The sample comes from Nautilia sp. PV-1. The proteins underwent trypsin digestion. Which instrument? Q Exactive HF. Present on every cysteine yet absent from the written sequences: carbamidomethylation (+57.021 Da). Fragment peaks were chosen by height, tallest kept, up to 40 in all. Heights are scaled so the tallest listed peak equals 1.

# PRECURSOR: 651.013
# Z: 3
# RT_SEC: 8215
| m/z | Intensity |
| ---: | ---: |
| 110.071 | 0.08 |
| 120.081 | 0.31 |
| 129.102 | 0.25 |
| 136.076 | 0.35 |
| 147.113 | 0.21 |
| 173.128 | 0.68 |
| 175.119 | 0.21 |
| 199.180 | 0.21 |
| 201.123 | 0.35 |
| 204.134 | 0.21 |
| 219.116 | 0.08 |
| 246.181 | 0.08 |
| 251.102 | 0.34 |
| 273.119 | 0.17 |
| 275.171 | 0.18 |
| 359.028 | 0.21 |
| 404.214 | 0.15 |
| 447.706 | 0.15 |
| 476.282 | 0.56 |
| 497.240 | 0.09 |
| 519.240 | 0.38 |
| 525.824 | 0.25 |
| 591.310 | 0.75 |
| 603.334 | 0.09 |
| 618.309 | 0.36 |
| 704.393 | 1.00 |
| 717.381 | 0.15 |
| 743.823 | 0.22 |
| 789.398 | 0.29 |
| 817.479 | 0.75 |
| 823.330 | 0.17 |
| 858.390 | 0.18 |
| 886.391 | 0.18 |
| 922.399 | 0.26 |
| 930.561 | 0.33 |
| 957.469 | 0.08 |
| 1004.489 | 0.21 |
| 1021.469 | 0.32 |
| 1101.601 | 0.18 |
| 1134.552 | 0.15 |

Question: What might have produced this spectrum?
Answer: M[Oxidation]VEM[Oxidation]GKDVVILLDSITR
Reliability: 99%

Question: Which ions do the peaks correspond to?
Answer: y6 at 704.39 | y7 at 817.48 | y5 at 591.31 | internal-SI-CO at 173.13 | y4 at 476.28 | internal-SI at 201.12 | y8 at 930.56 | b9 at 1021.47 | b8 at 922.40 | y1 at 175.12 | b7 at 823.33 | b10 at 1134.55 | b9-CH4SO at 957.47 | a2 at 219.12

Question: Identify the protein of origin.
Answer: Transcription termination factor Rho (rho, B9L8I1, Nautilia profundicola), residues 276 to 292.

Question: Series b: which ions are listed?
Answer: b7, b8, b9 and b10.

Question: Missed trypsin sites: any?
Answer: 1, after K6.

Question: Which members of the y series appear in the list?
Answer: y1, y4, y5, y6, y7 and y8.